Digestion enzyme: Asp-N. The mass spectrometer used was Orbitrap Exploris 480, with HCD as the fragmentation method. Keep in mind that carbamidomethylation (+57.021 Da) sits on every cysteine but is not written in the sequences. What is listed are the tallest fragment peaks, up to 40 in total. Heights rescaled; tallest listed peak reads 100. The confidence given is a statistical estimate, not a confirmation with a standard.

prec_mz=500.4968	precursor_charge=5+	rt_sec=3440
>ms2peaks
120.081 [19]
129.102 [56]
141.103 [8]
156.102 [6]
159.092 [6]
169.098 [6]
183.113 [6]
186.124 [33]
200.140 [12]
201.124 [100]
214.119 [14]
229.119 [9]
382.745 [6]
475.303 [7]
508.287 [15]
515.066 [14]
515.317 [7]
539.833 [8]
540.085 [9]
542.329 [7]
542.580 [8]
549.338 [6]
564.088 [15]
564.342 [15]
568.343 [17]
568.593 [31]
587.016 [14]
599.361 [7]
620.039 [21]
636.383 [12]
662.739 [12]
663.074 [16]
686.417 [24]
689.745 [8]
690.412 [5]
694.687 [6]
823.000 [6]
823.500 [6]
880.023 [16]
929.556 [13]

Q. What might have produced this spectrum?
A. DINVAKVNTLIRPDGKKKAYVR
Estimated probability: 0.99

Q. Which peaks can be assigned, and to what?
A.
m/z 201.124: a2
m/z 186.124: int GK
m/z 686.417: y18 3+
m/z 620.039: y16 3+
m/z 663.074: y17 3+ isotope
m/z 880.023: y15 2+
m/z 508.287: y4
m/z 587.016: y15 3+
m/z 214.119: int NV
m/z 929.556: y16 2+
m/z 636.383: y5
m/z 662.739: y17 3+
m/z 200.140: int AK
m/z 229.119: b2
m/z 475.303: y8 2+
m/z 515.317: y13 3+
m/z 823.500: y14 2+ isotope
m/z 382.745: y6 2+
m/z 823.000: y14 2+

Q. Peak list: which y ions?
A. y4, y5, y6, y8, y13, y14, y15, y16, y17 and y18.